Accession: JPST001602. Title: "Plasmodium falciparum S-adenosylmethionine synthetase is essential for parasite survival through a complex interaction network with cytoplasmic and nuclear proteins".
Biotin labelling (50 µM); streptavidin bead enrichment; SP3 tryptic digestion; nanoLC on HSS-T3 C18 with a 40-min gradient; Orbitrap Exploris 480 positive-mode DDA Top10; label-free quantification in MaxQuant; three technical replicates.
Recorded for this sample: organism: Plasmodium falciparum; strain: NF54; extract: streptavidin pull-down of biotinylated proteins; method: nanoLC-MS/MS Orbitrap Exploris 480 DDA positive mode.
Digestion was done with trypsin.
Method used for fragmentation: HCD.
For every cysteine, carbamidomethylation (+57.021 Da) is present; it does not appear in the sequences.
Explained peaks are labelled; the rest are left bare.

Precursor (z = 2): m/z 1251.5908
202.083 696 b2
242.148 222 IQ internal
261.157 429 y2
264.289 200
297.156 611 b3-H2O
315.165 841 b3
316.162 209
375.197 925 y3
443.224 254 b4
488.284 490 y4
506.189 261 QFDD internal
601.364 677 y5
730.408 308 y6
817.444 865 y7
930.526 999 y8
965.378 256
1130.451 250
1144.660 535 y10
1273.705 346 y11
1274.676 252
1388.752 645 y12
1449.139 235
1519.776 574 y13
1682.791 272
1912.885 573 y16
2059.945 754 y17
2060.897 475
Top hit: NSIQFDDYMDETILSELINNK - firm
Calculated monoisotopic mass: 2501.1632 Da
Error: +1.5 ppm
Cleavages seen: 15 of 20
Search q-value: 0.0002
Order not shown by the fragments: N1-S2, D6-Y8, T12-I13, N20-K21